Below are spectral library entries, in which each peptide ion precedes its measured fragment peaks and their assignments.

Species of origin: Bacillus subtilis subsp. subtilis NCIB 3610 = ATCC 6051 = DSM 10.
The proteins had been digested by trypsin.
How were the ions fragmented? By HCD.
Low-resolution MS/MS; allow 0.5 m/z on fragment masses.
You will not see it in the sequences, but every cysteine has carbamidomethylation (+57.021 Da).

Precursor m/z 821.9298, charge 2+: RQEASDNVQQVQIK
213.18, 7
214.16, 22
224.13, 12
228.16, 42
240.14, 16
242.19, 20 y2-18
257.17, 27 a2
260.24, 51 y2
261.18, 8
285.16, 9 b2
338.23, 11
339.16, 18
356.10, 23
370.23, 39 y3-18
371.18, 55 y3-17
372.12, 9 y3-17 13C
388.23, 42 y3
401.36, 23 b7(2+)
414.15, 18 b3
428.37, 13
436.76, 12
442.02, 9
450.77, 53 b8(2+)
466.25, 7
485.15, 18 b4
487.24, 32 y4
506.24, 24
514.90, 30 b9(2+)
523.43, 8
561.66, 12
570.13, 30
572.31, 19 b5
578.93, 90 b10(2+)
598.25, 12
615.27, 18 y5 or y11(2+)
619.86, 14
628.30, 46 b11(2+)
670.07, 11
687.17, 77 b6
688.27, 14 b6 13C
692.47, 10 b12(2+)
726.18, 7
743.29, 9 y6
748.79, 8 b13(2+)
758.31, 10
784.01, 14
801.28, 77 b7
802.36, 15 b7 13C
804.57, 7
813.47, 57
872.37, 35
883.23, 9
900.38, 100 b8
901.31, 17 b8 13C
956.78, 24
1000.73, 19
1011.31, 8 b9-17
1028.42, 84 b9
1029.45, 27 b9 13C
1128.48, 24 a10
1129.49, 11
1139.43, 9 b10-17
1156.54, 69 b10
1157.69, 25 b10 13C
Probability: 99%

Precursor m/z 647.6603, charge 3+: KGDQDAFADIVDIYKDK
201.06, 35
213.19, 15
215.15, 23 b4(2+)
229.21, 32
244.12, 22 y2-18
262.14, 33 y2
272.33, 16
277.09, 16 y4(2+)
292.24, 37
300.22, 15
301.18, 28 b3
328.19, 21
329.34, 14
334.09, 23
372.06, 33
390.18, 35 y3
391.10, 18
398.16, 14
416.07, 18
445.28, 17
457.10, 14
466.48, 14
485.12, 19
518.20, 19
535.33, 23
544.24, 33 b5
552.19, 18
553.29, 62 y4
585.27, 18
598.09, 15
604.33, 15
615.13, 54 b6
616.18, 35
617.21, 18
630.06, 44
631.23, 37
635.22, 14
639.16, 23
645.39, 21
657.17, 15
666.19, 27
667.16, 28
698.36, 17
762.27, 51 b7
763.25, 31 b7 13C
781.37, 67 y6
782.38, 45
811.45, 42
833.18, 21
834.18, 15
850.58, 21
856.36, 16
880.42, 62 y7
881.45, 35 y7 13C
948.39, 100 b9
949.37, 68 b9 13C
950.40, 27
992.35, 16
993.41, 65 y8
994.40, 20 y8 13C
1061.34, 16 b10
1062.52, 26
1109.39, 15
1110.52, 14
Probability: 99%

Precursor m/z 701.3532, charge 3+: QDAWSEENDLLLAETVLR
201.04, 20
213.08, 13
215.14, 15
217.24, 14
227.10, 34 b2-17
228.16, 19
229.20, 13
230.11, 12
234.19, 14
243.09, 17
244.13, 16
258.14, 13
315.14, 22 b3
328.24, 29
329.20, 22
330.12, 12
340.24, 25
342.15, 15
343.14, 12
345.18, 15
348.16, 19
357.08, 14
408.35, 12
413.16, 14
441.15, 23
442.14, 20
456.20, 19
471.09, 15
484.17, 13 b4-17
485.12, 14
488.20, 39 y4
489.23, 14 y4 13C
501.20, 19 b4
538.38, 18 b9(2+)
555.19, 17
572.06, 16 y10(2+)
575.13, 14
588.12, 13 b5
594.90, 16 b10(2+)
617.24, 39 y5
618.24, 22
651.00, 18
651.90, 15
666.12, 12
683.23, 23
684.24, 17
685.11, 13
688.33, 100 y6
689.52, 38 y6 13C
735.38, 13
801.36, 70 y7 or y14(2+)
802.50, 35
803.43, 15
846.32, 12 b7
847.20, 23
848.38, 26
914.53, 34 y8
915.51, 25 y8 13C
960.39, 15 b8
961.51, 22
1058.23, 16
1075.36, 34 b9
1076.40, 16 b9 13C
1189.47, 14
Probability: 99%

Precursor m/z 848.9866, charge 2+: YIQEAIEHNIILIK
227.12, 14
240.21, 7
242.13, 15 y2-18
249.17, 84 a2
250.23, 7
258.09, 28
260.21, 35 y2
267.06, 14
277.16, 30 b2
329.15, 22
341.25, 8
373.22, 74 y3
374.26, 17 y3 13C
381.16, 8
405.21, 24 b3
442.24, 7
454.17, 8
459.20, 12
468.26, 7 y4-18
473.04, 8
478.15, 10
486.26, 21 y4
494.15, 17
516.08, 9
534.11, 14 b4
549.72, 11 b9(2+)
565.26, 7
582.34, 8
591.24, 8
592.34, 26
605.27, 14 b5
606.19, 12
607.18, 22
678.17, 9
694.16, 8
702.06, 100 y12-18(2+)
710.97, 15
713.37, 11 y6
720.12, 21
721.22, 7
767.55, 9 y13(2+)
805.24, 7
807.20, 7
822.26, 7
833.43, 11
851.62, 7
916.26, 8
917.30, 11
918.30, 12
920.53, 10
935.26, 8
979.59, 25 y8
984.40, 7 b8
1029.37, 12
1030.35, 19
1031.39, 9
1033.52, 9
1048.73, 10
1092.68, 19 y9
1098.44, 21 b9
1144.49, 7
1161.65, 7
1163.69, 24 y10
1164.64, 8 y10 13C
Probability: 99%

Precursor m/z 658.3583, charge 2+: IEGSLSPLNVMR
200.32, 34
201.06, 30
211.14, 21
215.20, 76 a2
218.16, 20
226.17, 11
228.16, 81
229.19, 18
243.09, 49 b2
254.16, 11
256.13, 13
268.10, 11
269.18, 11
278.21, 20
285.16, 20
300.17, 20 b3
325.28, 11
331.22, 12
341.21, 19
365.25, 12 y6(2+)
369.23, 24 b4-18
387.20, 17 b4
391.22, 16
402.22, 22
422.22, 13
439.31, 13
456.30, 14
490.15, 14
501.22, 15 y4-18
516.31, 53
523.23, 77
542.71, 16
544.82, 24
551.74, 40
593.02, 12
602.22, 18
640.35, 18
649.65, 17
664.30, 59
690.29, 21
691.27, 20
729.32, 99 y6
730.38, 27 y6 13C
777.34, 23
816.39, 100 y7
817.56, 19 y7 13C
846.34, 11
847.45, 18
891.36, 13
929.48, 32 y8
933.44, 12
934.53, 23
948.49, 25
1016.45, 13 y9
1030.49, 11
1031.55, 39
1032.60, 11
1045.51, 17
1073.55, 100 y10
1074.58, 37 y10 13C
1087.54, 18
1088.52, 70
1089.74, 22
1102.65, 48
Probability: 99%